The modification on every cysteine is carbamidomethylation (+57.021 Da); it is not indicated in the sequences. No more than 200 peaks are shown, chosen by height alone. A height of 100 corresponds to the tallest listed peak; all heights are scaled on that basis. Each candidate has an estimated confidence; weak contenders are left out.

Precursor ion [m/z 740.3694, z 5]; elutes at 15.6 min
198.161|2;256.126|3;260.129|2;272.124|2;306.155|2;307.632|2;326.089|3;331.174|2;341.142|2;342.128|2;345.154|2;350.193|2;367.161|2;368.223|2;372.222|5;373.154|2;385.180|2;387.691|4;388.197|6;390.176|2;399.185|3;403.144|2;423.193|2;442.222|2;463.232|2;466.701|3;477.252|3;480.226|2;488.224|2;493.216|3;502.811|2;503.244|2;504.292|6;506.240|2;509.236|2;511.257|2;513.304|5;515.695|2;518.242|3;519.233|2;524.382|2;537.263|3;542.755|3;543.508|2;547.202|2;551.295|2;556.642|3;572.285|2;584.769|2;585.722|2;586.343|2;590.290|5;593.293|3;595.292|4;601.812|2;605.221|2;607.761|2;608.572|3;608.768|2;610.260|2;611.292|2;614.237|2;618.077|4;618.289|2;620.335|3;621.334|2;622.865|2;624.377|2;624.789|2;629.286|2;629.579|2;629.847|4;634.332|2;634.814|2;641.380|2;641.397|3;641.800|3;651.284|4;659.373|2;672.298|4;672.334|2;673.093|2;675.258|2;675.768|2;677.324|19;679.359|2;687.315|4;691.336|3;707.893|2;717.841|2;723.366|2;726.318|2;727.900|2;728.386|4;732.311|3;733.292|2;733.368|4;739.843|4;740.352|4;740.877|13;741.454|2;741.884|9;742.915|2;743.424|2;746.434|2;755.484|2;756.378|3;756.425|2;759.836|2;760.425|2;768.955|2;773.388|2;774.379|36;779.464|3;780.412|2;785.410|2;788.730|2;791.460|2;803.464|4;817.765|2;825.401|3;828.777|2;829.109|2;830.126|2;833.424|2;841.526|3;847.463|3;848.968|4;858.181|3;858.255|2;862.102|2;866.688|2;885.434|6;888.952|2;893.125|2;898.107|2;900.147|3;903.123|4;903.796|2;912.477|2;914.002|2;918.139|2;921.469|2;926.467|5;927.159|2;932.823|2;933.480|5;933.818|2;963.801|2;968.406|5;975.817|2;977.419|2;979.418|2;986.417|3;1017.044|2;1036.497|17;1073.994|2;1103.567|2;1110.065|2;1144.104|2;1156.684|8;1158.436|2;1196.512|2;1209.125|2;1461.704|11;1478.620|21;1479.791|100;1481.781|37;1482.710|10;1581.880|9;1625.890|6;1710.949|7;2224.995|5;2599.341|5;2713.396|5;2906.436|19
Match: EAAPHYTDTIDPELIKPTPKPTPPNAEPSAPGSMK (0.90)
Modified residues: none; Chemical formula: C164H257N41O54S; Theoretical neutral mass: 3696.8345 Da; Precursor mass error: -6.5 ppm; Bond coverage: 11 of 34; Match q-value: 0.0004; Source protein: Catalase (Amuc_2070, B2UPA8); Position in protein: 20-54; Species: Akkermansia muciniphila; Measured neutral mass: 3696.811 Da; Stretches of unproven order: E1-A3, P4-H5, Y6-T9, P12-T22, P24-E27, P31-K35
Ion assignments:
256.126 int(PSA)
260.129 y5 2+
272.124 b3
306.155 int(APH)
342.128 int(DPE)
373.154 int(PGSM)
387.691 y8 2+
488.224 b5-H2O
506.240 b5
509.236 int(PPNAE)
572.285 y6-H2O
584.769 y12-NH3 2+
590.290 y6
593.293 y12 2+
607.761 b11 2+
641.800 y13 2+
651.284 b6-H2O
677.324 y7
756.378 y8-H2O
774.379 y8
828.777 y24 3+
829.109 y24 3+ isotope
888.952 b16-H2O 2+
968.406 b9-H2O
986.417 b9
1036.497 b19-H2O 2+
1196.512 b11-H2O
2599.341 y25
2906.436 b27-H2O

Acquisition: The sample was sourced from Akkermansia muciniphila ATCC BAA-835. Experimental condition: strain: ATCC BAA-835; treatment: monoculture; medium: BHI base medium; material: cell pellet; time: 24 h. The peptides come from proteins digested with trypsin. Analysis was carried out on timsTOF Pro.